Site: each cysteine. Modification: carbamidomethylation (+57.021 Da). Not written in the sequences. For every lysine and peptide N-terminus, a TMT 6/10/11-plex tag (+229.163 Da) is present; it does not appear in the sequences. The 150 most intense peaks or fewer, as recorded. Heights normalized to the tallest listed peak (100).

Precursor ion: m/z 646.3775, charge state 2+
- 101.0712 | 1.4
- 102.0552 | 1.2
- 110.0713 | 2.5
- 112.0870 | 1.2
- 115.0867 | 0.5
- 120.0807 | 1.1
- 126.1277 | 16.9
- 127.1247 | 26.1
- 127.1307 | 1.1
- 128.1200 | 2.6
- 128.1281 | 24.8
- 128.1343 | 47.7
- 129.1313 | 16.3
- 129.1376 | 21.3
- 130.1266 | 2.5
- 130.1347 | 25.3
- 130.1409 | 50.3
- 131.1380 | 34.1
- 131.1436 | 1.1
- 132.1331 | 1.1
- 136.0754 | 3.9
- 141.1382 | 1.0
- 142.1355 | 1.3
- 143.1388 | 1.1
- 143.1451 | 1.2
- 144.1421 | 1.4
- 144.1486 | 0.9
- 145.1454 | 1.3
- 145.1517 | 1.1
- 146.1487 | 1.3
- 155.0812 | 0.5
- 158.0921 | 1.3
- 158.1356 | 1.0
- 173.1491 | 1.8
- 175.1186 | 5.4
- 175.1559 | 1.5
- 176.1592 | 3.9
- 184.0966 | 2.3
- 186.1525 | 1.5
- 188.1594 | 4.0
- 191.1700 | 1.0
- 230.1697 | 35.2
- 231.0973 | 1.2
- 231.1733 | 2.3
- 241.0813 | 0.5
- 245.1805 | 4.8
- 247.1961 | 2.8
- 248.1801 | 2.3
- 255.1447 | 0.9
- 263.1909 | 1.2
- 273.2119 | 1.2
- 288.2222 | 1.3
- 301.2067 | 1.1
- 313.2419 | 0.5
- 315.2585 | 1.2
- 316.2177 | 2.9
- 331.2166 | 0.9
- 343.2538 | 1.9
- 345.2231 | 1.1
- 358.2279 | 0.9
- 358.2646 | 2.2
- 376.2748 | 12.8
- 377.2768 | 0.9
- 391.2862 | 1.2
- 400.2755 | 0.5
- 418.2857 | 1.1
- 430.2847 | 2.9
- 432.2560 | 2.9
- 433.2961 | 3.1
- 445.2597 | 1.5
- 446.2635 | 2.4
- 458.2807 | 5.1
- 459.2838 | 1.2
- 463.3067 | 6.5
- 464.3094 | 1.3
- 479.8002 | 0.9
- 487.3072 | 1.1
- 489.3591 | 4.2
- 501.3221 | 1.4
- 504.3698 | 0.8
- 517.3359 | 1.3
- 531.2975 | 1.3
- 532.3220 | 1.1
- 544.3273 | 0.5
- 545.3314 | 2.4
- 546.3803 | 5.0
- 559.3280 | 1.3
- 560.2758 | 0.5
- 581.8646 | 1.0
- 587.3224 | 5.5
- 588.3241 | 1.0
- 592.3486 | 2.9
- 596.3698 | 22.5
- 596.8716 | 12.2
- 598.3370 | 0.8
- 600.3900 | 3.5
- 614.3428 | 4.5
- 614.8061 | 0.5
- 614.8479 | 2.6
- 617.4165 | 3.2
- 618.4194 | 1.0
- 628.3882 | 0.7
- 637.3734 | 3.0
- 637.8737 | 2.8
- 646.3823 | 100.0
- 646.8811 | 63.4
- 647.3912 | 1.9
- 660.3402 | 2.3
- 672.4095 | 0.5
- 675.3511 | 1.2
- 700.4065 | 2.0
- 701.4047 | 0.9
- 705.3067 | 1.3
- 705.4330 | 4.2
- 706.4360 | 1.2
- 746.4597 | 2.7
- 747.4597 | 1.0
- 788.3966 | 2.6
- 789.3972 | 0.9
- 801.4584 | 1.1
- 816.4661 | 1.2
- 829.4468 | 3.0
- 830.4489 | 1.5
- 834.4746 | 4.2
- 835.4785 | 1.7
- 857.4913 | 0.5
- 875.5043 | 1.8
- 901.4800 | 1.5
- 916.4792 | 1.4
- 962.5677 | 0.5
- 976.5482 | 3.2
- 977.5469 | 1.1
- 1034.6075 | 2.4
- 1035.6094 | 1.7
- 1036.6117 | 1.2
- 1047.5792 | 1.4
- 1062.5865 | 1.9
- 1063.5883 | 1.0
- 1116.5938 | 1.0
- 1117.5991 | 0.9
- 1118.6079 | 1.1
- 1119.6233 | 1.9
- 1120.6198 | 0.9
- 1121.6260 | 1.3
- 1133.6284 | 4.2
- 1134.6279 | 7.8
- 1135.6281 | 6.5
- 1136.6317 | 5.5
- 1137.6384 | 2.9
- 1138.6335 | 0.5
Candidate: EVEELSK, 40%; else LDELESK, 20%; else anything else, 40%
Annotation, assuming the first: imm. E = 102.0552 | reporter ion = 126.1277 | reporter ion = 127.1247 | reporter ion = 127.1307 | reporter ion = 128.1281 | reporter ion = 128.1343 | reporter ion = 129.1313 | reporter ion = 129.1376 | reporter ion = 130.1347 | reporter ion = 130.1409 | reporter ion = 131.1380 | reporter ion = 131.1436 | intact tag = 230.1697 | intact tag iso1 = 231.1733 | a1+ = 331.2166 | y1-H2O+ = 358.2646 | y1+ = 376.2748 | y1+ iso1 = 377.2768 | a2+ = 430.2847 | b2+ = 458.2807 | b2+ iso1 = 459.2838 | y2+ = 463.3067 | y2+ iso1 = 464.3094 | a3+ = 559.3280 | b3+ = 587.3224 | b3+ iso1 = 588.3241 | precursor-H2O++ = 637.3734 | precursor-H2O++ iso1 = 637.8737 | precursor++ = 646.3823 | precursor++ iso1 = 646.8811 | y4+ = 705.4330 | y4+ iso1 = 706.4360 | a5+ = 801.4584 | y5-H2O+ = 816.4661 | b5+ = 829.4468 | b5+ iso1 = 830.4489 | y5+ = 834.4746 | y5+ iso1 = 835.4785 | b6+ = 916.4792

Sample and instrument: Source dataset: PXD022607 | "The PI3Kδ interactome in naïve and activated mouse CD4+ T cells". Material from Mus musculus was analysed. Digestion protease: trypsin. The instrument in this experiment was Q Exactive Plus; ions were fragmented by HCD.